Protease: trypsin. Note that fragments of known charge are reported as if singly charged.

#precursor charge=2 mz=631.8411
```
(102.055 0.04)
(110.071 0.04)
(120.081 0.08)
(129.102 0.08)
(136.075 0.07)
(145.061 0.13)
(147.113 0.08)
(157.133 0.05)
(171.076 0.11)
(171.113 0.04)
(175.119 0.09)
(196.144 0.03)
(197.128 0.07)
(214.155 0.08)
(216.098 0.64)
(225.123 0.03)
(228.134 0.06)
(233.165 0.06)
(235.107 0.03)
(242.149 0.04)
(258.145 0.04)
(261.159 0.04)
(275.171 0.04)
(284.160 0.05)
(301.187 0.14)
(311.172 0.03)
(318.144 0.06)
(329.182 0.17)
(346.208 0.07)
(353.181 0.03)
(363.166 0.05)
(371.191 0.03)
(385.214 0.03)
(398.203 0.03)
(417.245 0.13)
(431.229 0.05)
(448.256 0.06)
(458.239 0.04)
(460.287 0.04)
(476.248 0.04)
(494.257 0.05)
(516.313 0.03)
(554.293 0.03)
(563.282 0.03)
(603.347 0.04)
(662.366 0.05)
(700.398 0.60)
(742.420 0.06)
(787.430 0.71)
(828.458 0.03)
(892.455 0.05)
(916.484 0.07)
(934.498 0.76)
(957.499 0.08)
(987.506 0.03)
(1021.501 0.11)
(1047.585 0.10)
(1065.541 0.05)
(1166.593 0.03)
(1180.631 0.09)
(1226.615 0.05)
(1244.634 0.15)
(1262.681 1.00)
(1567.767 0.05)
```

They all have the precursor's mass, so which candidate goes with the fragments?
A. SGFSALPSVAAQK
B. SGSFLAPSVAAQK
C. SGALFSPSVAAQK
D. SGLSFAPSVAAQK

C, i.e. SGALFSPSVAAQK. Matched b and y ions per candidate: 9 for A, 9 for B, 15 for C and 10 for D.

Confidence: 99%
Peak annotations: {"immonium F": 120.081, "y1-H2O": 129.102, "b2": 145.061, "y1": 147.113, "internal VA": 171.113, "b3": 216.098, "internal LF-CO": 233.165, "internal FS": 235.107, "internal GAL": 242.149, "y2-NH3": 258.145, "internal LF": 261.159, "y2": 275.171, "internal PSV": 284.160, "a4": 301.187, "b4-H2O": 311.172, "b4": 329.182, "y3": 346.208, "internal SPSV": 371.191, "y8-H2O²⁺": 385.214, "y4": 417.245, "a5": 448.256, "b5-H2O": 458.239, "b5": 476.248, "y5": 516.313, "internal PSVAAQ": 554.293, "b6": 563.282, "y6": 603.347, "y7": 700.398, "y8": 787.430, "y9-H2O": 916.484, "y9": 934.498, "y10": 1047.585}